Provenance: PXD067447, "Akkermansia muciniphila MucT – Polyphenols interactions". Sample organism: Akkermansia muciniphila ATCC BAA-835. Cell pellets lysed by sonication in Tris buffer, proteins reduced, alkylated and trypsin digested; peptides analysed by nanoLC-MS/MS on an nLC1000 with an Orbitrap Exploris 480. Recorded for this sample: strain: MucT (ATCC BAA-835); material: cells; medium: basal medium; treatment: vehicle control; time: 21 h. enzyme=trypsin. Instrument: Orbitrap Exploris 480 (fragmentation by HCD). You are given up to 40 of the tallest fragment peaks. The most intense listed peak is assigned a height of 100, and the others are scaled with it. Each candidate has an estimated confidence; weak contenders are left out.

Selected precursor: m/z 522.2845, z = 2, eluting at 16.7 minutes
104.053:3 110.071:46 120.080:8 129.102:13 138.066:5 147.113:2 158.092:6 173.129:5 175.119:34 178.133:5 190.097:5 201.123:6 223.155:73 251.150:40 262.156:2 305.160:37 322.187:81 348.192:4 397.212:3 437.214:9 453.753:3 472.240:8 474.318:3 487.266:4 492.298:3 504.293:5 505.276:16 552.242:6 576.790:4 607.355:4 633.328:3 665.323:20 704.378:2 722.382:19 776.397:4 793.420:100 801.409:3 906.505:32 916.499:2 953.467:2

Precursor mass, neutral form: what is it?
1042.554 Da, i.e. (m/z − 1.00728) × 2.

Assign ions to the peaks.
175.119  y1 +R
322.187  y2 +F
437.214  y3 +D
552.242  y4 +D
665.323  y5 +L
793.420  y6 +K
397.212  y6^2
906.505  y7 +I
453.753  y7^2
251.150  b2 +HI
607.355  b5 +KLD
722.382  b6 +D
158.092  y1-17
305.160  y2-17
776.397  y6-17
474.318  b4-18
704.378  b6-18
223.155  a2
472.240  int(KLDD)
110.071  H immonium
120.080  F immonium

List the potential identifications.
HIKLDDFR
Estimated probability: 99%

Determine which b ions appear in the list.
b2, b5 and b6.